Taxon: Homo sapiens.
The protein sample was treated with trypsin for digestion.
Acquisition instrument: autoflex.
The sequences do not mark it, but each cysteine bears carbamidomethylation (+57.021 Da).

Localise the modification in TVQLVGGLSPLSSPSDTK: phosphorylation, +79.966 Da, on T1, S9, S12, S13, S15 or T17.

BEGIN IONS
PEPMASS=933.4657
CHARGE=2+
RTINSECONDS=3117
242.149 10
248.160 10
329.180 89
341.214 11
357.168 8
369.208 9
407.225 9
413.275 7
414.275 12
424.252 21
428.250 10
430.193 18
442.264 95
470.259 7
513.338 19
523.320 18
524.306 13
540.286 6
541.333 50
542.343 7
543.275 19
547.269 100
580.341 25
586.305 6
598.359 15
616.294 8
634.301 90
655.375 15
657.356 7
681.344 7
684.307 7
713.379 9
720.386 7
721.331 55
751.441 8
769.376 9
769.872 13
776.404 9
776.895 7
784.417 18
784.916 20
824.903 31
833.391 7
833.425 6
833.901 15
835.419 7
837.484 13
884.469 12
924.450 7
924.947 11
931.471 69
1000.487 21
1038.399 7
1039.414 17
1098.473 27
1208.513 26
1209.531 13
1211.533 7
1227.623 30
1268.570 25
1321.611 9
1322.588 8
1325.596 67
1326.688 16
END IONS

TVQLVGGLS[+79.9663]PLSSPSDTK, with S9 as the site. Ion(s) y7 at 721.331 and y9 at 931.471: match for S9, no match for S12. Fits S9, not S13: y6 at 634.301, y7 at 721.331 and y9 at 931.471. Placement on S9 fits y5 at 547.269, y6 at 634.301 and y9 at 931.471; placement on S15 does not.

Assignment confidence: 0.99
Interpreted peaks:
248.16	y2
547.27	y5
634.30	y6
721.33	y7
931.47	y9
1098.47	y10
1268.57	y12
1325.60	y13
769.38	y15++
329.18	b3
442.26	b4
541.33	b5
598.36	b6
655.38	b7
616.29	y6-H2O
1000.49	y10-H3PO4
1227.62	y13-H3PO4
1326.69	y14-H3PO4
720.39	y15-H3PO4++
784.42	y16-H3PO4++
424.25	b4-H2O
523.32	b5-H2O
524.31	b5-NH3
580.34	b6-H2O
837.48	b9-H3PO4
513.34	a5
884.47	prec-H3PO4++
924.45	prec-H2O++
924.95	prec-NH3++
242.15	internal-QL
341.21	internal-VQL
769.87	y15++ isotope
784.92	y16-H3PO4++ isotope